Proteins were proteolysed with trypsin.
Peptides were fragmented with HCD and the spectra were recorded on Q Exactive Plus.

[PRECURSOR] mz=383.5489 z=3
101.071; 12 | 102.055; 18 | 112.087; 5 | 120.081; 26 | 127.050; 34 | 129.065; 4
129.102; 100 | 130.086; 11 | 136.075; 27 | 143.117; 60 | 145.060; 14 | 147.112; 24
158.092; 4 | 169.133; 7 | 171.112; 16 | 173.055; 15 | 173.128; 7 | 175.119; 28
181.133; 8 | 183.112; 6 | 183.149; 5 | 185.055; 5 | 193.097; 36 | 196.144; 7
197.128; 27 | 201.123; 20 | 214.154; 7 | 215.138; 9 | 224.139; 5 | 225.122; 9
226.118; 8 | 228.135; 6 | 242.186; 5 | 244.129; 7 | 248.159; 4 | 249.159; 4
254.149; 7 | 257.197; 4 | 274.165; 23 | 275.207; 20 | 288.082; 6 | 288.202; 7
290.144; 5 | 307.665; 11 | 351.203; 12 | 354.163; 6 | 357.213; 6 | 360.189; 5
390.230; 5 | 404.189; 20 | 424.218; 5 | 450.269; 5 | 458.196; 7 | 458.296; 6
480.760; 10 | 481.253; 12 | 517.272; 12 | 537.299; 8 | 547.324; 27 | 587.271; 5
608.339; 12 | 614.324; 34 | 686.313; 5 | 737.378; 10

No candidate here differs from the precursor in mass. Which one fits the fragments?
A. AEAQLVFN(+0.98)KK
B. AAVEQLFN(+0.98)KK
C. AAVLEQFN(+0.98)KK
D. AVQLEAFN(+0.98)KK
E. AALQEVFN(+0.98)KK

The answer is D.

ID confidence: 0.99
Identified fragments: 147.112 y1, 275.207 y2, 390.230 y3, 537.299 y4, 608.339 y5, 737.378 y6, 171.112 b2, 129.102 y1-H2O, 130.086 y1-NH3, 257.197 y2-H2O, 360.189 y6-H2O(2+), 480.760 y8-H2O(2+), 481.253 y8-NH3(2+), 143.117 a2, 101.071 immonium Q, 102.055 immonium E, 120.081 immonium F